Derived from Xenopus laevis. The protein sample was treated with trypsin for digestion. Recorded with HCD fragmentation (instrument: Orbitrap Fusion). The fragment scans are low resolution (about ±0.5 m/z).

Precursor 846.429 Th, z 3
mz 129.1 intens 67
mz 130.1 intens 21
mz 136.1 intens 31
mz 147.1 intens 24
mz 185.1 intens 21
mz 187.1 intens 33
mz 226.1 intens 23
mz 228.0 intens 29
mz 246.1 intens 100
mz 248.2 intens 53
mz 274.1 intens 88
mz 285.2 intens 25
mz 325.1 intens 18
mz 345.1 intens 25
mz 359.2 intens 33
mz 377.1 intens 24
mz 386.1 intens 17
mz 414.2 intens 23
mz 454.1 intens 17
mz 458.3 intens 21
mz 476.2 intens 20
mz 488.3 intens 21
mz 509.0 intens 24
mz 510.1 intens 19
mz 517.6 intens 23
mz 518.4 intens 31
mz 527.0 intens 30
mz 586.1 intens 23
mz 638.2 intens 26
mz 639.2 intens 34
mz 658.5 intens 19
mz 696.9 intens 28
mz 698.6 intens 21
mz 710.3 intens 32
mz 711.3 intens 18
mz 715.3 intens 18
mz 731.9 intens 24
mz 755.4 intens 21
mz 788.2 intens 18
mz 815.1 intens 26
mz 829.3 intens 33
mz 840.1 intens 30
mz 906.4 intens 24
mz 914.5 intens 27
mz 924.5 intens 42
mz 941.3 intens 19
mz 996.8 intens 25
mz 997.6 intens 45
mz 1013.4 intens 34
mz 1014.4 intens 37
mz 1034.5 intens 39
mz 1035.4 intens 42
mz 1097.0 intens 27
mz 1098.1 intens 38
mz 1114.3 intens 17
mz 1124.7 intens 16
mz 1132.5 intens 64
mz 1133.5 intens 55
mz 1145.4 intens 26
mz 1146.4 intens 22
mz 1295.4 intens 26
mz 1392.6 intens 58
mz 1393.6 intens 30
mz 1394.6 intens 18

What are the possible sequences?
SWASLFHTSKPSSSPQVAYVETK
Conf.: almost certain

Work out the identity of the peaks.
* 129.1 = y1-H2O+
* 136.1 = Y immonium
* 147.1 = y1+
* 246.1 = a2+
* 248.2 = y2+
* 274.1 = b2+
* 345.1 = b3+
* 377.1 = y3+
* 414.2 = b4-H2O+
* 458.3 = y4-H2O+
* 476.2 = y4+
* 639.2 = y5+
* 696.9 = y13++
* 710.3 = y6+
* 711.3 = y6+ isotope
* 731.9 = y20+++
* 755.4 = y21+++
* 829.3 = b7+
* 914.5 = b17++ or y17-H2O++
* 941.3 = b18-NH3++ or b18-H2O++
* 996.8 = y18++
* 1034.5 = y9+
* 1097.0 = y20++
* 1132.5 = y21++
* 1145.4 = b10+ or b21++
* 1392.6 = y13+
* 1393.6 = y13+ isotope

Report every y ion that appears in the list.
y1, y2, y3, y4, y5, y6, y9, y13, y18, y20 and y21.

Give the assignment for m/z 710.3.
The peak at m/z 710.3 is assigned to y6+, which represents the last 6 residues (AYVETK), charge 1+.

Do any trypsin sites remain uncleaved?
None.

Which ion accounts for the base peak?
m/z 246.1 is identified as a2+, representing the first 2 residues (SW), charge 1+, minus CO.